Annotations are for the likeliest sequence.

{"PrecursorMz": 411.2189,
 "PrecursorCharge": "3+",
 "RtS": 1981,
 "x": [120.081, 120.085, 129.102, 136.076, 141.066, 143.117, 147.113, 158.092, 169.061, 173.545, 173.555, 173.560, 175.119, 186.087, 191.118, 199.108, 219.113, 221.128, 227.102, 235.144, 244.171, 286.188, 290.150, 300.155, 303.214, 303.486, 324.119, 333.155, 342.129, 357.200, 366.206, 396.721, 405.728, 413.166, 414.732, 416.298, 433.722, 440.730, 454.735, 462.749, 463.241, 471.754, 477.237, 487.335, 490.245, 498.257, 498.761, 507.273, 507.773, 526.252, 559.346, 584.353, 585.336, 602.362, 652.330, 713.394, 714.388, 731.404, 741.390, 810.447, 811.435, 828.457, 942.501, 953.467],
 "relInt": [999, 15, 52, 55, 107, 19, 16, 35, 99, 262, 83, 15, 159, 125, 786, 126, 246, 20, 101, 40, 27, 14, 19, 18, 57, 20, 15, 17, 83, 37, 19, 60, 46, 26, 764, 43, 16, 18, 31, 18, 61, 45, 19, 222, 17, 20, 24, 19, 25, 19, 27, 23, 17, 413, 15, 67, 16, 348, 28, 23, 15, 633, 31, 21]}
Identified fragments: 175.119 = y1 +R | 303.214 = y2 +K | 416.298 = y3 +L | 487.335 = y4 +A | 244.171 = y4++ | 602.362 = y5 +D | 731.404 = y6 +E | 366.206 = y6++ | 828.457 = y7 +P | 414.732 = y7++ | 942.501 = y8 +N | 471.754 = y8++ | 507.273 = y9++ +A | 219.113 = b2 +AF | 290.150 = b3 +A | 158.092 = y1-NH3 | 286.188 = y2-NH3 | 584.353 = y5-H2O | 585.336 = y5-NH3 | 713.394 = y6-H2O | 357.200 = y6-H2O++ | 810.447 = y7-H2O | 811.435 = y7-NH3 | 405.728 = y7-H2O++ | 462.749 = y8-H2O++ | 463.241 = y8-NH3++ | 498.761 = y9-NH3++ | 191.118 = a2 | 186.087 = internal AN | 199.108 = internal PE-CO | 227.102 = internal PE | 300.155 = internal DAL | 324.119 = internal PED-H2O | 333.155 = internal FAN | 342.129 = internal PED | 413.166 = internal PEDA | 526.252 = internal PEDAL | 120.081 = imm(F)
Ranking: {"AFANPEDALKR": "99%"}
Mods: none
Elemental formula: C54H86N16O17
Theoretical neutral mass: 1230.6357 Da
Matched intensity: 84%
Backbone bonds with an ion: 9 of 10
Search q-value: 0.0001
Protein match: Prostaglandin E synthase (Ptges, Q9JM51)
Location: 44-54
Neutral mass: 1230.635 Da

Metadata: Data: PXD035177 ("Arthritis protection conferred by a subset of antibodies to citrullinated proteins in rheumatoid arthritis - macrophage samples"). The material is from Mus musculus. Recorded for this sample: material: macrophage protein extract; treatment: LPS stimulation overnight; dose: 500 ng/ml LPS; extract: immunoprecipitation with biotinylated monoclonal antibody. Proteins were digested with trypsin. These are HCD spectra acquired on Orbitrap Fusion Lumos.